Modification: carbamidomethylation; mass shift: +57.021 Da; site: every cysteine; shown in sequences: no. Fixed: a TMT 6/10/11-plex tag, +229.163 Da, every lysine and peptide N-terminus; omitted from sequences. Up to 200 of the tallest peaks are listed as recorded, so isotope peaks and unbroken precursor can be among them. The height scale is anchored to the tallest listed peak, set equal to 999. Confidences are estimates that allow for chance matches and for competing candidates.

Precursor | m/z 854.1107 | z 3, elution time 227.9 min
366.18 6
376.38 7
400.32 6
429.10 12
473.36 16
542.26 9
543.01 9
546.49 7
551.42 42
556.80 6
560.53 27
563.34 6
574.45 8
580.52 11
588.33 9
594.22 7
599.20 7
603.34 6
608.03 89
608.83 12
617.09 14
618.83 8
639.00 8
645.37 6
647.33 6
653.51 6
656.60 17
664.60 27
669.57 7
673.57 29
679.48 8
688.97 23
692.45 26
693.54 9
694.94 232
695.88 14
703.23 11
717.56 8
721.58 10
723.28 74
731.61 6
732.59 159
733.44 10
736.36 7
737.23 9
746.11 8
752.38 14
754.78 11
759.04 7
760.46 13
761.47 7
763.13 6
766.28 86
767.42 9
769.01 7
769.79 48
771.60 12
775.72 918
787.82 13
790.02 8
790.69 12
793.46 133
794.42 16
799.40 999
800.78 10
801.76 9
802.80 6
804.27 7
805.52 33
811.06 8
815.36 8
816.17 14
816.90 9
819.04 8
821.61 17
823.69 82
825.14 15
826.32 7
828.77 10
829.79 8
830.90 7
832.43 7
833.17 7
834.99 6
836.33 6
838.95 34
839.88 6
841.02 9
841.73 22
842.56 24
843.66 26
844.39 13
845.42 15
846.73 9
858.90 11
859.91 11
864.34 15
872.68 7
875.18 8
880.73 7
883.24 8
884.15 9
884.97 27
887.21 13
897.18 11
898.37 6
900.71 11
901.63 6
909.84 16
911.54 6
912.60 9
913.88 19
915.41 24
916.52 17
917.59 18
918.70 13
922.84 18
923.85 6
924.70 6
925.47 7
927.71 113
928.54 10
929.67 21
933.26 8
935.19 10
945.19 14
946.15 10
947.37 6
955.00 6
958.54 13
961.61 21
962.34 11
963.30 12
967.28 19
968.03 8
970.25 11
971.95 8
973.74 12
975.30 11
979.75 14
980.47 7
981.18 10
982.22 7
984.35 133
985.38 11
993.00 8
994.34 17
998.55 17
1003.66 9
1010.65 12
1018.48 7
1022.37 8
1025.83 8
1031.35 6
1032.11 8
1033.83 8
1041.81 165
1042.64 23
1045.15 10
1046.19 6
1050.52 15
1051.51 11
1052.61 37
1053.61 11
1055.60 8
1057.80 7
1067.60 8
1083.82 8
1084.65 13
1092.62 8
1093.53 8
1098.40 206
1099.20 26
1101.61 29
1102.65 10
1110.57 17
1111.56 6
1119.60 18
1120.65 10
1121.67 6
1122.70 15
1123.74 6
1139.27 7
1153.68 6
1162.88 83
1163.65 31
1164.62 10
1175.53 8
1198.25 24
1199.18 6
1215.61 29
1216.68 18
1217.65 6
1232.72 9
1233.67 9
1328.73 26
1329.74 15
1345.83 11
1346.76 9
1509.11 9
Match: GIYETPAGTILYHAHLDIEAF
ID confidence: confident, 99%
Mods: only the fixed ones
Molecular formula: C117[13C]4H179N26[15N]O34
Precursor error: -4.3 ppm
Share of listed intensity explained: 64%
Source protein: Argininosuccinate synthase (Ass1, P09034)
Protein positions: 280-300
Measured neutral mass: 2559.310 Da
Peptide ends: one end was not made by the enzyme
Peaks accounted for: b10-H2O 2+ or y10 2+ at 608.03, b11 2+ at 673.57, b4 at 692.45, b4 isotope at 693.54, b17 3+ at 694.94, b18 3+ at 732.59, b19 3+ at 775.72, b5 at 793.46, b5 isotope at 794.42, b20 3+ at 799.40, b13 2+ at 823.69, y8 at 915.41, y8 isotope at 916.52, b15 2+ at 927.71, b7 at 961.61, b16 2+ at 984.35, b17 2+ at 1041.81, y9 at 1052.61, y9 isotope at 1053.61, b18 2+ at 1098.40, b9-H2O at 1101.61, b9-H2O isotope at 1102.65, b19 2+ at 1162.88, b20 2+ at 1198.25, y10 at 1215.61, y10 isotope at 1216.68, y11 at 1328.73, y11 isotope at 1329.74

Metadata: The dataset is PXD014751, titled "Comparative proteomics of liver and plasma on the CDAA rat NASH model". Sample from Rattus norvegicus. Sample details: strain: Han Wistar (RjHan:WI); time: 12 weeks on diet; diet: CDAA and CSAA animals mixed in one TMT plex. The proteins had been digested by trypsin. For these measurements the instrument was Orbitrap Fusion Lumos and fragmentation was done by CID. Fragment tolerance: 0.5 m/z.